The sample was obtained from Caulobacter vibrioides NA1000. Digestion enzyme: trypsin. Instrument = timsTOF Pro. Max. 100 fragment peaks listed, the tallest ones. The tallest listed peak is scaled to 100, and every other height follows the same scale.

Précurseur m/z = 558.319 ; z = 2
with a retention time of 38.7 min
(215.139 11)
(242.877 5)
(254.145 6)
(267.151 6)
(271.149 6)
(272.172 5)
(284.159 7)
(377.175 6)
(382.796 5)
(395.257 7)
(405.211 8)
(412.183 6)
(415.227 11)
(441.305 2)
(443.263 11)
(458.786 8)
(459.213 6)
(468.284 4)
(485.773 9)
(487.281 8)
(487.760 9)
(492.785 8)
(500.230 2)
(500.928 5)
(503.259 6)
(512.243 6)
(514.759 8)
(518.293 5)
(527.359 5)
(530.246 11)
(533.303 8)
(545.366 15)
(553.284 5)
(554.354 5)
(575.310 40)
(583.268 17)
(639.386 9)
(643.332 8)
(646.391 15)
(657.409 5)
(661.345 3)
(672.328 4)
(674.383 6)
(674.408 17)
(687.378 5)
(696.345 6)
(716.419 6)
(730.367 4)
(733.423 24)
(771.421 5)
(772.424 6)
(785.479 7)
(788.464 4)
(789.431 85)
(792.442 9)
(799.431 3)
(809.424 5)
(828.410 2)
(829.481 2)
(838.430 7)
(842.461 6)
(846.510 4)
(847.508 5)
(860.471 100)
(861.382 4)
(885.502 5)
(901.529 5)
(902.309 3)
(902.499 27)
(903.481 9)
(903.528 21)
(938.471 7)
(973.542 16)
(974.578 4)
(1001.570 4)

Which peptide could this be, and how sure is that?
AALADELTALK
How sure: 99%

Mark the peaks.
y9^2 at 487.28, y5-18 at 527.36, y5 at 545.37, y6 at 674.41, y7-18 at 771.42, y7 at 789.43, b9-18 at 838.43, y8-18 at 842.46, y8 at 860.47
Probably mixed in: LVLDVGITER, 2+, precursor 557.83. Ions: y3 at 405.21, y4 at 518.29, y5 at 575.31, y6 at 674.38, y8 at 902.50